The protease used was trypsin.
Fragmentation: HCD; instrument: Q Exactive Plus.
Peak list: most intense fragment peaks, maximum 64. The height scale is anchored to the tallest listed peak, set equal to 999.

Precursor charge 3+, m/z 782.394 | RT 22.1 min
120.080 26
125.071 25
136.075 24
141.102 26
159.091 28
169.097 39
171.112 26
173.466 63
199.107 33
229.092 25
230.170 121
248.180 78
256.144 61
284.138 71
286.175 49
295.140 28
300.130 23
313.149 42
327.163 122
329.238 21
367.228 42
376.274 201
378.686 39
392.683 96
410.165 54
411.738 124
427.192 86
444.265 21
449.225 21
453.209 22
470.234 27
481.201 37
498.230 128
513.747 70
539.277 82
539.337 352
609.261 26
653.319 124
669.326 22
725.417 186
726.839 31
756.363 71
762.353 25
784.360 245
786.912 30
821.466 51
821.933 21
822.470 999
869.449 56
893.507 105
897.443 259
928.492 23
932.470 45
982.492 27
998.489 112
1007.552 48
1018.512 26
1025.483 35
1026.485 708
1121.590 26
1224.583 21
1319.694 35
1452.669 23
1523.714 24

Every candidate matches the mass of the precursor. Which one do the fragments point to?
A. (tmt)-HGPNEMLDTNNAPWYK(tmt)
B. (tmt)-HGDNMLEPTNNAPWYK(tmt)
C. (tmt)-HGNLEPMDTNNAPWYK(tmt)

B, peptide (tmt)-HGDNMLEPTNNAPWYK(tmt). Ion types: b and y; matched: 15 for A, 24 for B and 15 for C.

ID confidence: 99%
Identified fragments: 822.470 (y4), 1026.485 (b7), 539.337 (y2), 897.443 (b6), 784.360 (b5), 376.274 (y1), 725.417 (y3), 498.230 (internal PTNNA), 653.319 (b4), 411.738 (y4++), 327.163 (b4++), 230.170 (tag ion), 998.489 (a7), 893.507 (y5), 392.683 (b5++), 427.192 (internal PTNN), 539.277 (b3), 756.363 (a5), 284.138 (internal PW), 513.747 (b7++), 256.144 (internal PW-CO), 869.449 (a6), 1007.552 (y6), 313.149 (internal PTN), 367.228 (b1), 169.097 (internal AP), 1319.694 (y9), 199.107 (internal PT), 726.839 (b11++), 295.140 (internal PTN-H2O), 159.091 (Imm-W), 171.112 (internal PT-CO), 1121.590 (y7), 141.102 (internal AP-CO), 762.353 (b12++), 229.092 (internal NN), 1523.714 (b12), 136.075 (Imm-Y), 300.130 (internal NNA), 1452.669 (b11), 1224.583 (b9), 449.225 (b6++)